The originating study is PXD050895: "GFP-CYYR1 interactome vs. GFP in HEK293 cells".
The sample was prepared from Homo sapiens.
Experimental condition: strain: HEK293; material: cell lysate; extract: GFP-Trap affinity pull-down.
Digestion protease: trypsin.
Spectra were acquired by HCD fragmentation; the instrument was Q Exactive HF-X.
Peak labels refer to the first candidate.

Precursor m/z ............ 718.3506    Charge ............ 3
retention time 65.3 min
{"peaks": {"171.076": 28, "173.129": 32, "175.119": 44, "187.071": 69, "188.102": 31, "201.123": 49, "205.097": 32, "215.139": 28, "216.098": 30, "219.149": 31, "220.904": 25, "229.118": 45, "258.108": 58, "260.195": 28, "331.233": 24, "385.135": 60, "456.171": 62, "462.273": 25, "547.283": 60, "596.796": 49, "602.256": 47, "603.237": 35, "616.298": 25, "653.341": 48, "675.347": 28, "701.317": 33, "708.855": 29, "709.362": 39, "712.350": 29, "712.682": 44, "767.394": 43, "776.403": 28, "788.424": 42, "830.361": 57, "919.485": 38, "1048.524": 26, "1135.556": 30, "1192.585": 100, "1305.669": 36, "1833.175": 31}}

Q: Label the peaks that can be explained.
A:
ion	m/z
y_2	260.20
y_3	331.23
y_4	462.27
y_8	919.49
y_9	1048.52
y_10	1135.56
y_11	1192.59
y_11^2	596.80
y_12	1305.67
y_12^2	653.34
y_14^2	767.39
b_2	216.10
y_13-18^2	708.86
b_4-17	385.14
b_5-17	456.17
b_6-18	602.26
b_6-17	603.24
b_7-18	701.32
b_8-18	830.36
a_2	188.10
prec-18^3	712.35
prec-17^3	712.68
GE internal	187.07
VE-28 internal	201.12
VE internal	229.12
GEA internal	258.11
y_13-18^2+i	709.36

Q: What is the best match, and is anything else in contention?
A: QSGEAFVELGSEDDVKMALK (confident, 99%)

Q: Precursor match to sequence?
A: theoretical_mz=718.3525; error=-2.7 ppm.

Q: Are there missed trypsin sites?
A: n = 1; after K16.

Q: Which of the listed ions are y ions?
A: y2, y3, y4, y8, y9, y10, y11, y12 and y14.